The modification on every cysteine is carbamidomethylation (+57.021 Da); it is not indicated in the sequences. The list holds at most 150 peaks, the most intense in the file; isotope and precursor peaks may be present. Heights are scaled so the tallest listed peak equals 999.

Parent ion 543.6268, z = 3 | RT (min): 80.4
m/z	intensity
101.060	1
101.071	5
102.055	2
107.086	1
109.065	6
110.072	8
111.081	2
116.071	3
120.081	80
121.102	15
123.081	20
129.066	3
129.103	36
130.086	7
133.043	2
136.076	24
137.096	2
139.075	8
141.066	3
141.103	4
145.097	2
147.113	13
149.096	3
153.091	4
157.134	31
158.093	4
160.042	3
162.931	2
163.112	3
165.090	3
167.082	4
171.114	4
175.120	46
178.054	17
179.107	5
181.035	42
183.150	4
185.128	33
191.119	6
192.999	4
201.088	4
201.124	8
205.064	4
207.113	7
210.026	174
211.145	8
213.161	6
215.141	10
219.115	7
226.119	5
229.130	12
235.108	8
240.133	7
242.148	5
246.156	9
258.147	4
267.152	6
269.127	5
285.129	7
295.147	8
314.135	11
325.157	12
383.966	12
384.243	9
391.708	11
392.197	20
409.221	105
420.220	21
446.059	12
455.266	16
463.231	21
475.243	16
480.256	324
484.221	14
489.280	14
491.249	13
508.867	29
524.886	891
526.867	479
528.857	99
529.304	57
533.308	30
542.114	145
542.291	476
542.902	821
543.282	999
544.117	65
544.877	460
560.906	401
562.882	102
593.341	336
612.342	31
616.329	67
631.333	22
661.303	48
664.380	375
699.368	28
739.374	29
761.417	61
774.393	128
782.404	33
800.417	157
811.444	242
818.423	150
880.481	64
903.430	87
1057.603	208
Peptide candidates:
1) KLATSDTTFALAYAR, probability 99%
Formula: C73H117N19O23
Calculated monoisotopic mass: 1627.8570 Da
Precursor error: +1.0 ppm
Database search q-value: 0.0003
From protein: Uncharacterized protein (CHLRE_05g241950v5, A8I528)
Protein's organism: Chlamydomonas reinhardtii
Measured neutral mass: 1627.859 Da
Order not shown by the fragments: K1-D6
Fragment ions: y1 at 175.12; y2 at 246.16; y3 at 409.22; y4 at 480.26; y5 at 593.34; y6 at 664.38; y7 at 811.44; b6 at 616.33; b8 at 818.42; y1-NH3 at 158.09; y2-NH3 at 229.13; y3-NH3 at 392.20; y4-NH3 at 463.23; b5-H2O++ at 242.15; b7-H2O at 699.37; b8-H2O at 800.42; imm(F) at 120.08; imm(Y) at 136.08

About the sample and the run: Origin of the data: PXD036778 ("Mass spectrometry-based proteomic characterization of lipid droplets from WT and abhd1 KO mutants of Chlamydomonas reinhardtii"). Derived from Chlamydomonas reinhardtii. Experimental condition: material: isolated lipid droplets; treatment: nitrogen starvation; genotype: wild type. The enzyme used for digestion was trypsin. Mass spectrometer: Q Exactive HF.